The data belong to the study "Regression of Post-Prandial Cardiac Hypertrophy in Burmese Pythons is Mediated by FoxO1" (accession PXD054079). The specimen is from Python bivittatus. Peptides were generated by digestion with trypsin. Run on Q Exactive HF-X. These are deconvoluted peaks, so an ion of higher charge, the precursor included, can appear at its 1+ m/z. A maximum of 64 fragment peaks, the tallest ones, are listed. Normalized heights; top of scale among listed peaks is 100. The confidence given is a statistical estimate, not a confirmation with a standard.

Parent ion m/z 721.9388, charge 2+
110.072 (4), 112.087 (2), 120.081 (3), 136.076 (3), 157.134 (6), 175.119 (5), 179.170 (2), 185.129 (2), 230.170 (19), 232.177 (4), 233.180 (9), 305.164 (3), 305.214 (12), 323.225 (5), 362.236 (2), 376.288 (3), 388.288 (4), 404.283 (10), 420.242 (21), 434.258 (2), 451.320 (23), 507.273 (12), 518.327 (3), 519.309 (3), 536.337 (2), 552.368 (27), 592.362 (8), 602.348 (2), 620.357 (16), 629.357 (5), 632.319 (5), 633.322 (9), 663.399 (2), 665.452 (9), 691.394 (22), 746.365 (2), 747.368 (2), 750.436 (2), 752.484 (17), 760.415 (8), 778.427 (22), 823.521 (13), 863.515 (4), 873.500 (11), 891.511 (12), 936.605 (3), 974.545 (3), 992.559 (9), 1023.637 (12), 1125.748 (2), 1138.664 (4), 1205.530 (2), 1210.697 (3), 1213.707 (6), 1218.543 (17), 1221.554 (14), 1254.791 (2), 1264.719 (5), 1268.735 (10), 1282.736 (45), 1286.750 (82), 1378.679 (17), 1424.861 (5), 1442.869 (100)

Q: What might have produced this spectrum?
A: [+304.2071]-DSLASITK[+304.2071] [99%]

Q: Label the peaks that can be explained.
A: 1442.87 -> prec, 552.37 -> y2, 451.32 -> y1, 691.39 -> b4, 778.43 -> b5, 420.24 -> b1, 752.48 -> y4, 620.36 -> b3, 823.52 -> y5, 891.51 -> b6, 507.27 -> b2, 305.21 -> whole tag, 1023.64 -> y7, 873.50 -> b6-18, 665.45 -> y3, 992.56 -> b7, 760.42 -> b5-18, 592.36 -> a3, 863.52 -> a6, 936.61 -> y6, 974.55 -> b7-18, 750.44 -> a5, 663.40 -> a4, 602.35 -> b3-18

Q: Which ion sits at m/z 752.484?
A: The peak at m/z 752.484 is assigned to y4, which represents the last 4 residues (SITK), charge 1+.

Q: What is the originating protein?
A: Galactose-1-phosphate uridylyltransferase (GALT, A0A9F5N5C0), residues 145 to 152.